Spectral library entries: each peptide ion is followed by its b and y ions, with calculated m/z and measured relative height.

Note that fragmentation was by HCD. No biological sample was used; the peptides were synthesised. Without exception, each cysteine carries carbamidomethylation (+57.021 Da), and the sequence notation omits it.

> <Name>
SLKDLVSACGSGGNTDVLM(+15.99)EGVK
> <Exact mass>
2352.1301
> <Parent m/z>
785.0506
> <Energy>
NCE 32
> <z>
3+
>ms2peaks
147.113	44 y1
201.123	32 b2
222.626	3 b4^2
246.181	9 y2
303.203	29 y3
346.686	8 y6^2
432.245	33 y4
444.245	35 b4
487.752	5 b9^2
516.263	5 b10^2
557.329	36 b5
559.779	6 b11^2
579.281	58 y5
588.290	6 b12^2
656.398	77 b6
690.327	4 y14^2
692.365	100 y6
724.346	5 b15^2
743.430	23 b7
770.343	17 y15^2
791.433	36 y7
814.467	33 b8
906.460	67 y8
974.498	19 b9
1007.508	49 y9
1031.519	10 b10
1121.551	27 y10
1175.573	7 b12
1178.572	31 y11
1232.594	22 b13
1235.594	26 y12
1322.626	15 y13
1379.647	15 y14

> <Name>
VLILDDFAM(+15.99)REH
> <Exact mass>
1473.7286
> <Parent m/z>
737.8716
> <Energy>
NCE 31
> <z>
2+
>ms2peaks
156.077	100 y1
213.160	96 b2
326.244	36 b3
518.711	8 y8^2
575.253	28 y9^2
588.256	7 y4
631.795	46 y10^2
659.293	13 y5
660.337	6 b11^2
688.337	20 y11^2
806.361	22 y6
921.388	22 y7
1036.415	37 y8
1149.499	40 y9
1262.583	19 y10
1319.666	18 b11

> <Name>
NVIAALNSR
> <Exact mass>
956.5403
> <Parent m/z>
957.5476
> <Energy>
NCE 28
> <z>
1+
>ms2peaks
175.119	65 y1
214.119	35 b2
262.151	17 y2
327.203	35 b3
376.194	16 y3
398.240	56 b4
469.277	100 b5
489.278	17 y4
582.361	41 b6
744.436	18 y7